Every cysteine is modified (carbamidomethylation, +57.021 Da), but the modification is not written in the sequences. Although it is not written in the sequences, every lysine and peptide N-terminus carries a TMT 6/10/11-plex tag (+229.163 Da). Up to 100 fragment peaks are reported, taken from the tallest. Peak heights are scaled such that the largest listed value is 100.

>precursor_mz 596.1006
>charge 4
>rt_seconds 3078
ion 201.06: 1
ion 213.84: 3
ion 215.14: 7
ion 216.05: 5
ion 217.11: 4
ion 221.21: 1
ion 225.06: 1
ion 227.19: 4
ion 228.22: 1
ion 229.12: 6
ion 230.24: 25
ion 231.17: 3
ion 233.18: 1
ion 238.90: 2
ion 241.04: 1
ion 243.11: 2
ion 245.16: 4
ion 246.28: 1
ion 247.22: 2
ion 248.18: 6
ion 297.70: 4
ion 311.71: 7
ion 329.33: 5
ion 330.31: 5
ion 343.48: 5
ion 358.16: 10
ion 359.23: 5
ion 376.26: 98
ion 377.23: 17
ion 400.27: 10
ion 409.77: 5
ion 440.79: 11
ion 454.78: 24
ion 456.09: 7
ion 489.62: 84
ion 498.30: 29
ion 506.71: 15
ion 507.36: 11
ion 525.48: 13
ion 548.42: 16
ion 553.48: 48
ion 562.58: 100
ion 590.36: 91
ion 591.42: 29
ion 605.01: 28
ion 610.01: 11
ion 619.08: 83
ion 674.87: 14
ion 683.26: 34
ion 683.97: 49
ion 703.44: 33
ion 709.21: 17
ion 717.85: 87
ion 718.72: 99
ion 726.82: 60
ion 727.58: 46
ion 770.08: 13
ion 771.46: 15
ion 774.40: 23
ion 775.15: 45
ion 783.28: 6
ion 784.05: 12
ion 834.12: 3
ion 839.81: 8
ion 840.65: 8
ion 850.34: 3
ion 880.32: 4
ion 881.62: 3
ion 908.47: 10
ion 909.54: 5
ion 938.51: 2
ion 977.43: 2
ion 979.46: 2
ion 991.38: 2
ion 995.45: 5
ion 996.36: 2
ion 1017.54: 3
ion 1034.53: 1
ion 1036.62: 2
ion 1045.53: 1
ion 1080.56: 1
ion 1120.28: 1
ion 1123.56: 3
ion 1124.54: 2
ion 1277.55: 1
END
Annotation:
245.16: y2(2+)
358.16: y1-18 or b6(2+)
376.26: y1
377.23: y1+i
400.27: b2
454.78: b8(2+)
498.30: b9(2+)
553.48: b10-18(2+)
562.58: b10(2+)
590.36: y3
591.42: y3+i
610.01: b11-18(2+)
619.08: b11(2+)
683.26: b12(2+)
703.44: y4
717.85: b13-18(2+)
726.82: b13(2+)
771.46: b7
774.40: b14-18(2+)
839.81: b15(2+)
908.47: b8
909.54: b8+i
977.43: b9-18
995.45: b9
996.36: b9+i
1123.56: b10
1124.54: b10+i
Candidates:
1) GLGEAGGHSQIESILITIK | 99%
PTMs: only the fixed ones
Elemental formula: C100[13C]8H183N25[15N]2O32
Matched intensity: 57%
Bonds covered: 12 of 18
From protein: Mucin-2 (Muc2, Q80Z19)
Taxon: Mus musculus
Measured neutral mass: 2380.373 Da
Order not fixed by the main ion series: G1-L2, G3-G7

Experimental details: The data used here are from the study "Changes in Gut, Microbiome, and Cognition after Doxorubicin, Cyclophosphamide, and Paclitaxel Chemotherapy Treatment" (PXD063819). Origin (species): Mus musculus. Protease: trypsin. The instrument was Orbitrap Eclipse. Fragment masses are of low resolution, good to about 0.5 m/z.